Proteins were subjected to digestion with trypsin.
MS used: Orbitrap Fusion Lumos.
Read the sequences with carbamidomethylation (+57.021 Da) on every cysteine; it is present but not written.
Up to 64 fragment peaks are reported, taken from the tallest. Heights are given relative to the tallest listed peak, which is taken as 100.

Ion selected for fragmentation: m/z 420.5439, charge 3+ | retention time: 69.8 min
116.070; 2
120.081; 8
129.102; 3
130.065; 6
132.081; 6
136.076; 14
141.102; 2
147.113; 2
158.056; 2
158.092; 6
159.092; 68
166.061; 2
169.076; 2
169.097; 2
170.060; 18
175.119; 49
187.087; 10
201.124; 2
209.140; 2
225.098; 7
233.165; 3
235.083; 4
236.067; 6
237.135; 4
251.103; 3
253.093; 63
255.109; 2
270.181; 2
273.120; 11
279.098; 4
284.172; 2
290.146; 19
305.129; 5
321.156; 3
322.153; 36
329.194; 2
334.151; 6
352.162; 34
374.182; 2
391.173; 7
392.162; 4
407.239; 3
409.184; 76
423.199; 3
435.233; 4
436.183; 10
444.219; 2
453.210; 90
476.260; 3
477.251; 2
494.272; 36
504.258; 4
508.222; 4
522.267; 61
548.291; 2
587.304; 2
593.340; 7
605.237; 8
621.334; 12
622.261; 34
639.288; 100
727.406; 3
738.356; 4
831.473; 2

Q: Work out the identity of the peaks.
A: 175.119 is y1 +R; 290.146 is y2 +D; 453.210 is y3 +Y; 639.288 is y4 +W; 738.356 is y5 +V; 253.093 is b2 +DH; 352.162 is b3 +V; 409.184 is b4 +G; 522.267 is b5 +L; 621.334 is b6 +V; 158.092 is y1-NH3; 273.120 is y2-NH3; 436.183 is y3-NH3; 622.261 is y4-NH3; 235.083 is b2-H2O; 334.151 is b3-H2O; 391.173 is b4-H2O; 504.258 is b5-H2O; 225.098 is a2; 494.272 is a5; 593.340 is a6; 209.140 is int. HV-CO; 237.135 is int. HV; 251.103 is int. YD-CO; 270.181 is int. VGL; 279.098 is int. YD; 407.239 is int. HVGL; 136.076 is imm Y; 159.092 is imm W

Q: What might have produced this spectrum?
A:
* DHVGLVWYDR, probability 0.99

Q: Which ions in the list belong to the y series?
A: y1, y2, y3, y4 and y5.

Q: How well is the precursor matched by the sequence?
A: Theoretical m/z 420.5438; mass error +0.3 ppm.

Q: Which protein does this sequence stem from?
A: Beta-glucuronidase (g.39279, A0A1B6FKQ2, Cuerna arida), residues 116 to 125.

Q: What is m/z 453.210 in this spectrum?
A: At m/z 453.210 the ion is y3, which denotes the last 3 residues (YDR), charge 1+.